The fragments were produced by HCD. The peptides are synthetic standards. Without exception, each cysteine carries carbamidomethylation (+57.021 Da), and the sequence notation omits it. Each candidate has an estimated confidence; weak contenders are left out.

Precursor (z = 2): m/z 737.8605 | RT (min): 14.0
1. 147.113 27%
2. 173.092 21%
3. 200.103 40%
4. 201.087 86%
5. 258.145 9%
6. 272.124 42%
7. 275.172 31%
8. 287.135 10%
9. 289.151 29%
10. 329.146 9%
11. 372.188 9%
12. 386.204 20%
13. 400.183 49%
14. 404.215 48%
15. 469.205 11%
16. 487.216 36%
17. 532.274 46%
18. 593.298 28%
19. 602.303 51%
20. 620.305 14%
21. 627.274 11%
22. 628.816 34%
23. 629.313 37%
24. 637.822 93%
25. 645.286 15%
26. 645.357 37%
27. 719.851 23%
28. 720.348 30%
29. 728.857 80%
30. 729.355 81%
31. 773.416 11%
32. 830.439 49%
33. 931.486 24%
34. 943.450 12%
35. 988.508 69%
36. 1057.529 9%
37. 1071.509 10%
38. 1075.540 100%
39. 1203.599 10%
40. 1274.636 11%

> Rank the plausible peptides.
AEAQSGTGQLQEQK
ID confidence: 99%

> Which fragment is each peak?
| m/z | ion |
|---|---|
| 147.113 | y1+ |
| 275.172 | y2+ |
| 404.215 | y3+ |
| 532.274 | y4+ |
| 645.357 | y5+ |
| 773.416 | y6+ |
| 830.439 | y7+ |
| 931.486 | y8+ |
| 988.508 | y9+ |
| 1075.540 | y10+ |
| 1203.599 | y11+ |
| 602.303 | y11++ |
| 1274.636 | y12+ |
| 637.822 | y12++ |
| 201.087 | b2+ |
| 272.124 | b3+ |
| 400.183 | b4+ |
| 487.216 | b5+ |
| 645.286 | b7+ |
| 943.450 | b10+ |
| 1071.509 | b11+ |
| 258.145 | y2-NH3+ |
| 386.204 | y3-H2O+ |
| 1057.529 | y10-H2O+ |
| 593.298 | y11-H2O++ |
| 628.816 | y12-H2O++ |
| 629.313 | y12-NH3++ |
| 469.205 | b5-H2O+ |
| 627.274 | b7-H2O+ |
| 173.092 | a2+ |
| 372.188 | a4+ |
| 728.857 | p-H2O++ |
| 729.355 | p-NH3++ |
| 200.103 | AQ internal |
| 287.135 | AQS internal |
| 329.146 | EAQ internal |